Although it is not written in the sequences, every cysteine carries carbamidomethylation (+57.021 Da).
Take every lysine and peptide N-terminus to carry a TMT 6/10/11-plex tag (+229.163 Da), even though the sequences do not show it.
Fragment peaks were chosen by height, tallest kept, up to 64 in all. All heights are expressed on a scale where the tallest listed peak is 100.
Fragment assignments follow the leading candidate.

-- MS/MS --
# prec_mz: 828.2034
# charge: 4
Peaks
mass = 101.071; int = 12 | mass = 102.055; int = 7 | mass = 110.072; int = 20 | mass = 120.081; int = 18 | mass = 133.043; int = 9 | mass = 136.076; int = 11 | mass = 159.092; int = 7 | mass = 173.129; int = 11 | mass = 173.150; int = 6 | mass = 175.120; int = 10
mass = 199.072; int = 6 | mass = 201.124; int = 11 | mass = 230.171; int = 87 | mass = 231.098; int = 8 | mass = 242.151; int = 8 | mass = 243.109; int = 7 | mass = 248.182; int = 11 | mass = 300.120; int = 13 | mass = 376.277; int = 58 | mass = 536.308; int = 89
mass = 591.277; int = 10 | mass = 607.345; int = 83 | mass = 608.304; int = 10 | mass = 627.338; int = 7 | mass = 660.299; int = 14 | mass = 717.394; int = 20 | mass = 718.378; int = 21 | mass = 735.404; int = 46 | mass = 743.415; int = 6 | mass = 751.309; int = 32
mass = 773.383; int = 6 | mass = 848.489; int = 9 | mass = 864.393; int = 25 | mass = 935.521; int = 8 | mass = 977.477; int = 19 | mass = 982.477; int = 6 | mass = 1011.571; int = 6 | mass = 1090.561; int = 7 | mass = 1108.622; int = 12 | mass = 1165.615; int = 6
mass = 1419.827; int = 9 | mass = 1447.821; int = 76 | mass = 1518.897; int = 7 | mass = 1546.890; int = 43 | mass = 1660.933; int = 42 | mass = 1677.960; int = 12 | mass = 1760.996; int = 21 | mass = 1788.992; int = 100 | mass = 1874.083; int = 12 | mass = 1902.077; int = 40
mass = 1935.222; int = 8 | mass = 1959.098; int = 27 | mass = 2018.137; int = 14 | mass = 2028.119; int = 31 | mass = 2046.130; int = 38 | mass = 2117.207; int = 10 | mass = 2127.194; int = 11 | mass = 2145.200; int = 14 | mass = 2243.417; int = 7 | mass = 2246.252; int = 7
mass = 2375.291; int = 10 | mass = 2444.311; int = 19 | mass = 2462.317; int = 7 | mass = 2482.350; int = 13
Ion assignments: 101.071 (imm(Q)), 102.055 (imm(E)), 133.043 (imm(C(cam))), 173.129 (int(VT-28)), 201.124 (int(VT)), 230.171 (tag ion), 231.098 (int(TE)), 242.151 (int(QI)), 243.109 (int(NQ)), 376.277 (y1), 536.308 (y2), 591.277 (b3), 607.345 (y3), 717.394 (y4-18), 718.378 (y4-17), 735.404 (y4), 751.309 (b4), 848.489 (y5), 864.393 (b5), 935.521 (y6), 977.477 (b6), 1090.561 (b7), 1165.615 (y8), 1419.827 (a8), 1447.821 (b8), 1518.897 (a9), 1546.890 (b9), 1660.933 (b10), 1760.996 (a11), 1788.992 (b11), 1874.083 (a12), 1902.077 (b12), 1959.098 (b13), 2018.137 (a14), 2028.119 (b14-18), 2046.130 (b14), 2117.207 (a15), 2127.194 (b15-18), 2145.200 (b15), 2246.252 (b16), 2375.291 (b17), 2444.311 (b18-18), 2462.317 (b18)
Leading candidate: SCNCLLLKVNQIGSVTESLQACK [near certain]
Mods: only the fixed ones; Chemical formula: C132[13C]12H248N35[15N]3O43S3; Calculated monoisotopic mass: 3308.7863 Da; Backbone bonds with an ion: 20 of 22; Protein's organism: Homo sapiens; Measured neutral mass: 3308.784 Da; Order not fixed by the main ion series: S1-N3

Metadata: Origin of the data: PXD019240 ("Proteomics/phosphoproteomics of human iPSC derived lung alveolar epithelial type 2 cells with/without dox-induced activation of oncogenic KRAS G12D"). Species of origin: Homo sapiens. Experimental condition: strain: iPSC line with NKX2-1 GFP and SFTPC tdTomato reporters; material: iPSC-derived alveolar epithelial type 2 cells; genotype: doxycycline-inducible KRAS G12D in AAVS1; extract: whole proteome; tmt mix: doxycycline vs vehicle. Enzymatic digestion was performed using trypsin. The data come from Q Exactive HF-X. Fragment peaks have been charge-reduced to 1+ wherever their charge could be determined.